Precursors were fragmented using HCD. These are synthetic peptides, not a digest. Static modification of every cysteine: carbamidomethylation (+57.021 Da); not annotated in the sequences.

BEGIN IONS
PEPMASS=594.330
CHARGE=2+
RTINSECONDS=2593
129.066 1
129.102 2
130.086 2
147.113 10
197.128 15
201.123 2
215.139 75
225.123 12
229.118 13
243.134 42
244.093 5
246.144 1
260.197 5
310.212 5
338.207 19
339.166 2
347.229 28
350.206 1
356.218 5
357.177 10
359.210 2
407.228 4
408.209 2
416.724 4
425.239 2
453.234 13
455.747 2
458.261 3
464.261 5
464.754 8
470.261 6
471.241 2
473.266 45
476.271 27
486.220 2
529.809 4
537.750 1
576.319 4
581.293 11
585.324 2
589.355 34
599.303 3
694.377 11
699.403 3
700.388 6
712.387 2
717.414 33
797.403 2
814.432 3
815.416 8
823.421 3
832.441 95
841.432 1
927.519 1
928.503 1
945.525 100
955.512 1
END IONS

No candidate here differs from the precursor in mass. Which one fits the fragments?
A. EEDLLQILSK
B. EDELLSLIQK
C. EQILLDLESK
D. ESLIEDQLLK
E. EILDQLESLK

E, peptide EILDQLESLK.

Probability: 99%
Peak identities:
y8+: 945.53
y7+: 832.44
a2+: 215.14
y8++: 473.27
b2+: 243.13
y5+: 589.36
y6+: 717.41
y3+: 347.23
y4+: 476.27
b3-H2O+: 338.21
LD internal: 229.12
b4-H2O+: 453.23
b2-H2O+: 225.12
b5-H2O+: 581.29
b6-H2O+: 694.38
y1+: 147.11
LDQ internal: 357.18
y8-NH3++: 464.75
y7-NH3+: 815.42
y6-NH3+: 700.39
ILDQ internal: 470.26
y2+: 260.20
y8-H2O++: 464.26
DQ internal: 244.09
b3+: 356.22
y9++: 529.81
y7++: 416.72
y7-H2O+: 814.43
b7-H2O+: 823.42
b5+: 599.30
y6-H2O+: 699.40
y4-H2O+: 458.26
p-H2O++: 585.32
b6+: 712.39
y1-NH3+: 130.09
SL internal: 201.12
DQLE internal: 486.22
y6++: 359.21
y7-NH3++: 408.21
b4+: 471.24
y1-H2O+: 129.10
b7+: 841.43
y8-NH3+: 928.50
y6-H2O++: 350.21
y8-H2O+: 927.52